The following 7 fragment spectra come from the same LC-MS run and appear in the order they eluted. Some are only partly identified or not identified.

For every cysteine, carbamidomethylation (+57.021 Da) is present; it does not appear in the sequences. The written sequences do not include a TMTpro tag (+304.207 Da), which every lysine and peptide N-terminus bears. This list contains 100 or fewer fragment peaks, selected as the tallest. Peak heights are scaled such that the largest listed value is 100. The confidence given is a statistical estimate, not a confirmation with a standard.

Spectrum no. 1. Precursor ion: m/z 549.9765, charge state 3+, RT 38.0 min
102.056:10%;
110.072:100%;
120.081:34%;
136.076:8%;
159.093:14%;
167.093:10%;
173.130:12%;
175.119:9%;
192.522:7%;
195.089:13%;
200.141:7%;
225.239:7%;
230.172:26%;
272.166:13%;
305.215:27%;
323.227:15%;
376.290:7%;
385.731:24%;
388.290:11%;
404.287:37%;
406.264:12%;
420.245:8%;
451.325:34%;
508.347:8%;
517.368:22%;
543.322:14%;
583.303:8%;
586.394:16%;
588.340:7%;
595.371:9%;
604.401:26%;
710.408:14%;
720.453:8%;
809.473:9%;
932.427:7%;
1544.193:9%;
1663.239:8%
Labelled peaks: 102.056 is imm E, 272.166 is y5^2, 305.215 is tag ion, 376.290 is a1, 404.287 is b1, 517.368 is b2, 543.322 is y5, 586.394 is b3-H2O, 604.401 is b3
Putative peptide: VISEM[+15.9949]PQRAIPS - 30% / VLITDVNDNSPR at M+1 - 15%
The evidence is split between these peptides.

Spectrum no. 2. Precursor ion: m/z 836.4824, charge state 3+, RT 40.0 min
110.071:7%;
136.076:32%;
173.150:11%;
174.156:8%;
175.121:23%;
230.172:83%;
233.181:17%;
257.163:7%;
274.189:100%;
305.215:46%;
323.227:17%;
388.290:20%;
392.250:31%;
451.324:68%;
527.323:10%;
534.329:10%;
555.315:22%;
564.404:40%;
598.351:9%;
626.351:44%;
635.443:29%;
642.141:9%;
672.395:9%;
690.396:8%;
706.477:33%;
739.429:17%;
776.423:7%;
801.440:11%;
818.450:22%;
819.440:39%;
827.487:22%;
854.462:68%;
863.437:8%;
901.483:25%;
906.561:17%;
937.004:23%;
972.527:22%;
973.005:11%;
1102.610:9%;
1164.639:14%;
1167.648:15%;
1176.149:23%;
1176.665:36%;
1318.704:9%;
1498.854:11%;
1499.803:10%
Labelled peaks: no assignments
Putative peptide: no peptide assigned

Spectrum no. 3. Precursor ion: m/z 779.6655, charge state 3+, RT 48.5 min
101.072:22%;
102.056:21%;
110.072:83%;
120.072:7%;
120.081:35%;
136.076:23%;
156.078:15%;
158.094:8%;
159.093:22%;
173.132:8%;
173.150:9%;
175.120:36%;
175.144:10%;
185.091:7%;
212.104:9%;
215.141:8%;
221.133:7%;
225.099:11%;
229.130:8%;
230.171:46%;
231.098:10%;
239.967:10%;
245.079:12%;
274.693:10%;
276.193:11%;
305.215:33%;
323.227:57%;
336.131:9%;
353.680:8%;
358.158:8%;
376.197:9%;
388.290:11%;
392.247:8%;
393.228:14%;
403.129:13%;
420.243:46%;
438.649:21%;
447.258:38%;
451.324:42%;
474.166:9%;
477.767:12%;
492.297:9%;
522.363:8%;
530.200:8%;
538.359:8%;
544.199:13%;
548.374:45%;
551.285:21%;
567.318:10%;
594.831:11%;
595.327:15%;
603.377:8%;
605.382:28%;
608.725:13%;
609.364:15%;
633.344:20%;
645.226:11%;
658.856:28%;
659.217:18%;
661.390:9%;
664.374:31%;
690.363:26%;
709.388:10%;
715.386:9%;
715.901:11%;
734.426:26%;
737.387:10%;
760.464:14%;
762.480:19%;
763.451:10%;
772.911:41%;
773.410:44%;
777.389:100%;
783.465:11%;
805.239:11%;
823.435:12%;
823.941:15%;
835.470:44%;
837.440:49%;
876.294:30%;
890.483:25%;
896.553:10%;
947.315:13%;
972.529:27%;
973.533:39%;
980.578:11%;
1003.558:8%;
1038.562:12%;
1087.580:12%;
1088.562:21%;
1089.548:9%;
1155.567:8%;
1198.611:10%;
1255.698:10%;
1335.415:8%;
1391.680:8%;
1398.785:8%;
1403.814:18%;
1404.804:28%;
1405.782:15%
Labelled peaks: no assignments
Putative peptide: none found

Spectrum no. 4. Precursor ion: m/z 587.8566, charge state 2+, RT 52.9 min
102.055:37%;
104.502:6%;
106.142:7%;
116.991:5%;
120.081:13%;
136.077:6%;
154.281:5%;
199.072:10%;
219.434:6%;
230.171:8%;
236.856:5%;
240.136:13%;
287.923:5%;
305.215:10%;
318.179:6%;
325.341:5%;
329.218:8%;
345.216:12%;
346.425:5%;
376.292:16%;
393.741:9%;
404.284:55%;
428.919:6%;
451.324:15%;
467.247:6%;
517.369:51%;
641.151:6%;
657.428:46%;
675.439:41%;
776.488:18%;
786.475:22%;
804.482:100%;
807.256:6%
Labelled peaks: no assignments
Putative peptide: no reliable match

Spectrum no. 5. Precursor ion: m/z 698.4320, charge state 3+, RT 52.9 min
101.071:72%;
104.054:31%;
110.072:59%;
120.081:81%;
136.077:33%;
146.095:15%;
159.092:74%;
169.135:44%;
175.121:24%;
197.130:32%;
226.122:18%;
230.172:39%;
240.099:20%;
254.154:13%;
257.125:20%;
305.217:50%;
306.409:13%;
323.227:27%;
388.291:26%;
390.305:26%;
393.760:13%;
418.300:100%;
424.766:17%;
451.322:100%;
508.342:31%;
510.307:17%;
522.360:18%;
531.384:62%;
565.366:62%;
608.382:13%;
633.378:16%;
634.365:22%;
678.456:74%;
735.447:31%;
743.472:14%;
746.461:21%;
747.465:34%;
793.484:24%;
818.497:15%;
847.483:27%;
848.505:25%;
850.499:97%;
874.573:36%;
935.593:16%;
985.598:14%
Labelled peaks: 101.071 is imm Q, 120.081 is imm F, 169.135 is int(PV-CO), 197.130 is int(PV), 257.125 is int(QQ), 305.217 is tag ion, 390.305 is a1, 418.300 is b1, 451.322 is y1, 531.384 is b2, 565.366 is y2, 678.456 is b3, 793.484 is b4, 850.499 is b5, 874.573 is y5, 985.598 is y6-NH3
Putative peptide: LLFDGLQQPVLNK - 90%
Share of listed intensity explained: 55% | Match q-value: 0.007 | Source protein: Sorting nexin-14 (Snx14, Q8BHY8) | Organism: Mus musculus

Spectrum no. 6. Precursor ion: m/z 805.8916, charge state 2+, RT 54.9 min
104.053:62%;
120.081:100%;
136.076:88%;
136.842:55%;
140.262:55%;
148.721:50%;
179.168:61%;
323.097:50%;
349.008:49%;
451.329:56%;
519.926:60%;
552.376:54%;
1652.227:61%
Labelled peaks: no assignments
Putative peptide: unknown

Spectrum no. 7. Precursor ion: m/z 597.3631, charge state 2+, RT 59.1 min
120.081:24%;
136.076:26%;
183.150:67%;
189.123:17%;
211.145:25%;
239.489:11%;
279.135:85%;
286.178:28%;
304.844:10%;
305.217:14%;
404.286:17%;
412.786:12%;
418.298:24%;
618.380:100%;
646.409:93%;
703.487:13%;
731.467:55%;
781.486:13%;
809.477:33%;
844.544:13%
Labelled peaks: no assignments
Putative peptide: unassigned

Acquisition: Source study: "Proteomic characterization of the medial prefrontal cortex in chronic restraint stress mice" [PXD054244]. Organism(s): Mus musculus. Experimental condition: material: medial prefrontal cortex. The peptides come from proteins digested with trypsin. The instrument used was Orbitrap Fusion Lumos.